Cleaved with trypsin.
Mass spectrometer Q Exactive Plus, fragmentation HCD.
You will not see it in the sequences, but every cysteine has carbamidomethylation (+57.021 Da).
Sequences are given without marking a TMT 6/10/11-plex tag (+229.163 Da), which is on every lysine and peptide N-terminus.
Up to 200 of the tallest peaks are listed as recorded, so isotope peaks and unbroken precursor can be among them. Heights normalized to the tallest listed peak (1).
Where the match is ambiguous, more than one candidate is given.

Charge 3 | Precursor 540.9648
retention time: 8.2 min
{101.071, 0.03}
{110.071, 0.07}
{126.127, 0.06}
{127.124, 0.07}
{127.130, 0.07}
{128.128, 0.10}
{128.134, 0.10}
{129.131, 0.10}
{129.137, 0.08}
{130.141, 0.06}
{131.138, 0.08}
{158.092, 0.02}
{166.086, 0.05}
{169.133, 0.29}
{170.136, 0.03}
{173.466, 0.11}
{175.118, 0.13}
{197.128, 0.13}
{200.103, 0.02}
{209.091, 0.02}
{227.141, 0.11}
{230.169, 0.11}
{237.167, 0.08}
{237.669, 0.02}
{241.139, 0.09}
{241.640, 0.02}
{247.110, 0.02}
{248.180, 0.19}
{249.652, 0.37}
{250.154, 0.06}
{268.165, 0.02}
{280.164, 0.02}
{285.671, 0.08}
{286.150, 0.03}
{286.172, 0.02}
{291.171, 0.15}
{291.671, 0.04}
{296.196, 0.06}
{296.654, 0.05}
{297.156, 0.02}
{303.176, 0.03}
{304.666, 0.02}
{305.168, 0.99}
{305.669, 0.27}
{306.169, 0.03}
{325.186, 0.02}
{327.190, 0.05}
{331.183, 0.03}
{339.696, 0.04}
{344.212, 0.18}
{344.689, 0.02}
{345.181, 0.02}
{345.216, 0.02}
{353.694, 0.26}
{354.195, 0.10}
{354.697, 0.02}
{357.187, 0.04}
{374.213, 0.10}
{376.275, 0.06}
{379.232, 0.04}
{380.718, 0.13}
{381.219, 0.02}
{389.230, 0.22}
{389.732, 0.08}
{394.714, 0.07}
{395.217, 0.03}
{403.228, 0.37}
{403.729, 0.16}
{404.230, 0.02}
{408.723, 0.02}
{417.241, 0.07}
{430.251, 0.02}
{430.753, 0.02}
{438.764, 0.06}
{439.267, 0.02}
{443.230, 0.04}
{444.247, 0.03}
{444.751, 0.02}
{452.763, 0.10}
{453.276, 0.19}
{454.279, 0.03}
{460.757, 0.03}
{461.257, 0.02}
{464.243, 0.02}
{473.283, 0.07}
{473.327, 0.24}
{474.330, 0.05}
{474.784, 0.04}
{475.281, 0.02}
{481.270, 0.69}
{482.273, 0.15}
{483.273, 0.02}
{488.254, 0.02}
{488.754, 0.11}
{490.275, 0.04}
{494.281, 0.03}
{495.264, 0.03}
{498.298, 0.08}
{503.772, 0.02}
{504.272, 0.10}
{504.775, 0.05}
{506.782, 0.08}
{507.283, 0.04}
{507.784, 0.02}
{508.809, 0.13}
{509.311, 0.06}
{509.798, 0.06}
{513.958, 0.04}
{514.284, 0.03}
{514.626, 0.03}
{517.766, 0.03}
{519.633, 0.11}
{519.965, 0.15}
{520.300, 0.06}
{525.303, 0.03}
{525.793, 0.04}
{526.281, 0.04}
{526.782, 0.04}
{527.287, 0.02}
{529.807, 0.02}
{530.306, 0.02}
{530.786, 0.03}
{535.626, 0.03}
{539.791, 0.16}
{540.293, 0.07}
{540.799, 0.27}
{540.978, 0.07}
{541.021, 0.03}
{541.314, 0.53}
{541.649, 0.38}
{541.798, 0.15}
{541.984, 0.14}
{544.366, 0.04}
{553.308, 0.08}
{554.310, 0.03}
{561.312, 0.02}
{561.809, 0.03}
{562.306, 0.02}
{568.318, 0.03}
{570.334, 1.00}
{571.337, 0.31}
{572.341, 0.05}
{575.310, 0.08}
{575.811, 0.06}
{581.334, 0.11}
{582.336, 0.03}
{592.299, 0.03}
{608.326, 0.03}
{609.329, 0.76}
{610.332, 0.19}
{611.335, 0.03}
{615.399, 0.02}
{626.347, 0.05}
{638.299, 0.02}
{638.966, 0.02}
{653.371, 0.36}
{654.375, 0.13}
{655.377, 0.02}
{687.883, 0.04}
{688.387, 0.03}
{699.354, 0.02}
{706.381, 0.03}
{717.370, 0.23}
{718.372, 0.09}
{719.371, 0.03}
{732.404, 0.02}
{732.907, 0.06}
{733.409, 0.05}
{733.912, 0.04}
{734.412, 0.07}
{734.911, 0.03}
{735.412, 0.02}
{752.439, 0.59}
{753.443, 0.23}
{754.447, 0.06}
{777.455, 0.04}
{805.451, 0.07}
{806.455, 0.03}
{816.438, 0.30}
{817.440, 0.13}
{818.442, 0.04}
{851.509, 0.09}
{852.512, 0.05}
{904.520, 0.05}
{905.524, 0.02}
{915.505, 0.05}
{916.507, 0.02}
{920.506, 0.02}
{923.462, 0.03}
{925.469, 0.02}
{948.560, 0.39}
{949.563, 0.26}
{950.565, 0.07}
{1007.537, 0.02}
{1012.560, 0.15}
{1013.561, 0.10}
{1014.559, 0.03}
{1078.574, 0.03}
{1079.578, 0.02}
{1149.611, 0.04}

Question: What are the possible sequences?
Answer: NHQPVVM[Oxidation]PVAQR
ID confidence: 99%

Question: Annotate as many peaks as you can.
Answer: y5 at 570.334 | b3++ at 305.168 | b3 at 609.329 | b2 at 481.270 | y7-CH4SO at 752.439 | y9-CH4SO at 948.560 | b5++ at 403.228 | y6-CH4SO at 653.371 | y5 isotope at 571.337 | y7 at 816.438 | int. PV-CO at 169.133 | b3++ isotope at 305.669 | b4++ at 353.694 | y9-CH4SO isotope at 949.563 | y6 at 717.370 | y7-CH4SO isotope at 753.443 | b3 isotope at 610.332 | a2 at 453.276 | b1 at 344.212 | b5++ isotope at 403.729 | y9 at 1012.560 | precursor-CH4SO+++ isotope at 519.965 | b2 isotope at 482.273 | int. PV at 197.128 | y7 isotope at 817.440 | y1 at 175.118 | y6-CH4SO isotope at 654.375 | intact tag at 230.169 | precursor-CH4SO+++ at 519.633 | a3 at 581.334 | tag reporter at 129.131 | b6++ at 452.763 | y9 isotope at 1013.561 | tag reporter at 128.128 | y3 at 374.213 | tag reporter at 128.134 | b4++ isotope at 354.195 | y8-CH4SO at 851.509 | y6 isotope at 718.372 | b2++ at 241.139 | y5++ at 285.671 | tag reporter at 129.137 | y9++ at 506.782 | y5-NH3 at 553.308 | tag reporter at 131.138 | b5 at 805.451 | y9-CH4SO 2nd isotope at 950.565 | b5-NH3++ at 394.714 | y4 at 473.283 | tag reporter at 127.124 | imm(H) at 110.071 | tag reporter at 127.130 | tag reporter at 130.141 | int. PVV at 296.196 | y7-CH4SO 2nd isotope at 754.447 | tag reporter at 126.127 | precursor-CH4SO+++ 2nd isotope at 520.300 | b3-NH3++ at 296.654 | y5 2nd isotope at 572.341 | y8 at 915.505 | b6 at 904.520 | y8-CH4SO isotope at 852.512 | y9++ isotope at 507.283 | int. PVVM[Oxidation] at 443.230 | b7++ at 526.281 | b7++ isotope at 526.782 | y9-CH4SO++ at 474.784 | y7 2nd isotope at 818.442 | y3-NH3 at 357.187 | a5 at 777.455 | imm(Q) at 101.071 | b3-NH3 at 592.299 | a2 isotope at 454.279 | y2 at 303.176 | a3 isotope at 582.336 | y6 2nd isotope at 719.371 | b5 isotope at 806.455 | b3++ 2nd isotope at 306.169 | b7-NH3++ at 517.766 | y9 2nd isotope at 1014.559 | y2-NH3 at 286.150 | b3 2nd isotope at 611.335 | b4 at 706.381 | y5-NH3 isotope at 554.310 | b6-NH3++ at 444.247 | int. PV-CO isotope at 170.136 | b5-NH3++ isotope at 395.217 | y8 isotope at 916.507 | b3-NH3++ isotope at 297.156 | b7++ 2nd isotope at 527.287 | b5++ 2nd isotope at 404.230 | b4++ 2nd isotope at 354.697 | y5++ isotope at 286.172 | y6-CH4SO 2nd isotope at 655.377 | b6-NH3++ isotope at 444.751 | b2-NH3 at 464.243 | b4-NH3++ at 345.181 | b2 2nd isotope at 483.273 | int. VM[Oxidation] at 247.110 | b6 isotope at 905.524 | y9++ 2nd isotope at 507.784 | y1-NH3 at 158.092 | b1 isotope at 345.216 | int. PVA at 268.165 | int. AQ at 200.103 | y7++ at 408.723 | int. QPV at 325.186 | b4-H2O++ at 344.689 | b2++ isotope at 241.640

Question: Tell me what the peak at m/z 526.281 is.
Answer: At m/z 526.281: b7++, corresponding to the first 7 residues (NHQPVVM), charge 2+.

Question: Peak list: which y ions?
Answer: y1, y2, y3, y4, y5, y6, y7, y8 and y9.

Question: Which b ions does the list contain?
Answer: b1, b2, b3, b4, b5, b6 and b7.

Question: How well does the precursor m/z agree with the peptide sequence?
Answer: Calc. m/z 540.9662, error -2.7 ppm.